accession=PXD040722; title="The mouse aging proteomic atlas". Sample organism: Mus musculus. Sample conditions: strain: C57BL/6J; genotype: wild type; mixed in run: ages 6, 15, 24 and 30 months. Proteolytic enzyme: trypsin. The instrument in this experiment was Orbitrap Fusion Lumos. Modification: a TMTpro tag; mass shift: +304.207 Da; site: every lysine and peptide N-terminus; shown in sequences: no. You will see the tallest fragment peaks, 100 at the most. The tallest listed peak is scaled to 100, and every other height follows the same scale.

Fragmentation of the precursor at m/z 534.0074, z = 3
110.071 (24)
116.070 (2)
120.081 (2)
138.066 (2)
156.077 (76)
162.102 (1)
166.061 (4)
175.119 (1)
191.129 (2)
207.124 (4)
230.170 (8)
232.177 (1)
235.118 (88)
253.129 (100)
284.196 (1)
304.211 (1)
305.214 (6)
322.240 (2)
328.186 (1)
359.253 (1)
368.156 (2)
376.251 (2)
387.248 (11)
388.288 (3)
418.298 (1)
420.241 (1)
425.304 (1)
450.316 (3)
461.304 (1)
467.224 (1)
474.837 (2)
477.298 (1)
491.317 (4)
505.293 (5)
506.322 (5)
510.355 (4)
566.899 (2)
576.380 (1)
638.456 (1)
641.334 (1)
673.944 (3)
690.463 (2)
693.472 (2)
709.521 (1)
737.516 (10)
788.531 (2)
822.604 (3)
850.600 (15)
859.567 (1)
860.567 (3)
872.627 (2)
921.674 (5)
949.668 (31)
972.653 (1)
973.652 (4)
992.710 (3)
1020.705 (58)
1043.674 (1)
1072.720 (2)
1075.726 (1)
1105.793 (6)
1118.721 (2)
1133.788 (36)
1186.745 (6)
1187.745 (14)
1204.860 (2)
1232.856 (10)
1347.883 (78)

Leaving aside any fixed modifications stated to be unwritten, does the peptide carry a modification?
No, none to report.

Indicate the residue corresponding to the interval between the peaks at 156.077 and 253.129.
The two peaks differ by 97.052; this matches proline (P), residue mass 97.053.

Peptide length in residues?
9 residues in total.

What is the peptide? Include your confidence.
  KLVAIVDPH	secure

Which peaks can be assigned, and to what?
110.071 imm. H; 138.066 y1-18; 156.077 y1; 235.118 y2-18; 253.129 y2; 284.196 internal LVA; 305.214 whole tag; 328.186 internal IVD; 368.156 y3; 467.224 y4; 709.521 a1; 737.516 b1; 822.604 a2; 850.600 b2; 921.674 a3; 949.668 b3; 992.710 a4; 1020.705 b4; 1105.793 a5; 1133.788 b5; 1204.860 a6; 1232.856 b6; 1347.883 b7

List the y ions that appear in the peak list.
y1, y2, y3 and y4.

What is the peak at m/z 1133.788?
It is b5 at m/z 1133.788: the first 5 residues (KLVAI), charge 1+.

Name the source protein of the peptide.
Neutral alpha-glucosidase AB (Ganab, Q8BHN3), residues 462 to 470.

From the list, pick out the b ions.
b1, b2, b3, b4, b5, b6 and b7.